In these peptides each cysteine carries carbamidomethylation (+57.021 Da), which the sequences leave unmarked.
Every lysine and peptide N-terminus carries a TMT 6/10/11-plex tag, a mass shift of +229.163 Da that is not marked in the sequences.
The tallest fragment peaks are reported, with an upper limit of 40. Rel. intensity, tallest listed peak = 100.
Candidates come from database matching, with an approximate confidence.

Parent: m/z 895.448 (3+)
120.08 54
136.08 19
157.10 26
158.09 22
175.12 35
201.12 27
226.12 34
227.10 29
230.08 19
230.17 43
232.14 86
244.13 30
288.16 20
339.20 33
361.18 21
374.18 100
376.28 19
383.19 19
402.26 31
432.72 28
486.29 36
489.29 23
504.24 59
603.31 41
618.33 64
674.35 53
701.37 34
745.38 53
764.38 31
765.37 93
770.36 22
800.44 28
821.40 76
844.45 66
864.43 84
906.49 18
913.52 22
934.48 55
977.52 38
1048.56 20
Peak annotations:
- 175.12: y1 +R
- 232.14: y2 +G
- 361.18: y3 +E
- 504.24: y4 +E[Methyl]
- 603.31: y5 +V
- 674.35: y6 +A
- 745.38: y7 +A
- 844.45: y8 +V
- 402.26: b2 +TA
- 489.29: b3 +S
- 618.33: b4 +E
- 765.37: b5 +M[Oxidation]
- 864.43: b6 +V
- 977.52: b7 +L
- 1048.56: b8 +A
- 158.09: y1-NH3
- 701.37: b5-CH4SO
- 800.44: b6-CH4SO
- 913.52: b7-CH4SO
- 230.08: internal DN
- 120.08: imm F
- 230.17: cleaved tag
Best candidate: TASEM[Oxidation]VLADDNFSTIVAAVE[Methyl]EGR
Assignment confidence: 85%
Competing matches: TASEM[Oxidation]VLADDNFSTIVAAVEE[Methyl]GR (prob. 5%)
The fragments leave the site open.
Mods: oxidation on M5 and methylation on E20; Chemical formula: C111[13C]4H187N28[15N]O42S; Theoretical neutral mass: 2683.3214 Da; Share of listed intensity explained: 61%; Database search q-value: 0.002; Order taken from the database: T1-A2, D9-I15

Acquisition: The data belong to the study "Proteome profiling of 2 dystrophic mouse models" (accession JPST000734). Biological source: Mus musculus. Protein digestion was performed with trypsin. For these measurements the instrument was Q Exactive and fragmentation was done by HCD.